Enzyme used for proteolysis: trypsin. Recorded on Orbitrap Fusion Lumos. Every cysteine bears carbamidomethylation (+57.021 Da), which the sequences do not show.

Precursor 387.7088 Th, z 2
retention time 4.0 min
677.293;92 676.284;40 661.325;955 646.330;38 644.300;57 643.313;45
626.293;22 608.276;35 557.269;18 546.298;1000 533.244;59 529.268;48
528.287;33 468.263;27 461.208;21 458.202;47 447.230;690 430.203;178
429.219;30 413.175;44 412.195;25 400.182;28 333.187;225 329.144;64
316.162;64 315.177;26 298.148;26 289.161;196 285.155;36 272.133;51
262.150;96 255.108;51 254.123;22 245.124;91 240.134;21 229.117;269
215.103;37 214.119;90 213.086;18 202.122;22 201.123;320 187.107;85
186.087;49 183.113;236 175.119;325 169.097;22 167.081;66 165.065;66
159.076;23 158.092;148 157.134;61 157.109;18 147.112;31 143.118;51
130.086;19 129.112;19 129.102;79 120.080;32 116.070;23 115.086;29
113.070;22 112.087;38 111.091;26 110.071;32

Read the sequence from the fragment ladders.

The precursor has m/z 387.7088 and charge 2+, which gives a neutral mass of 773.403 Da.

y ladder as read from the C-terminus, with water plus a proton (19.018) as the base:
y1 175.119: +156.101 = R
y2 262.150: +87.031 = S
y3 333.187: +71.037 = A
y4 447.230: +114.043 = N
y5 546.298: +99.068 = V
y6 661.325: +115.027 = D
What remains between the final y ion and the whole peptide (MH+)? 113.09 = L/I

LDVNASR matches; calculated mass 773.403 Da. Telling L from I takes more than these masses.

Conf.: 99%
Identified fragments:
112.087	Imm-R-NH3
129.112	Imm-R
157.109	y1-H2O
158.092	y1-NH3
159.076	internal-AS
175.119	y1
186.087	internal-NA
187.107	internal-DV-CO
201.123	a2
214.119	internal-VN
215.103	internal-DV
229.117	b2
245.124	y2-NH3
262.150	y2
285.155	internal-VNA
315.177	y3-H2O
316.162	y3-NH3
329.144	internal-DVN
333.187	y3
400.182	internal-DVNA
429.219	y4-H2O
430.203	y4-NH3
447.230	y4
528.287	y5-H2O
529.268	y5-NH3
546.298	y5
643.313	y6-H2O
644.300	y6-NH3
661.325	y6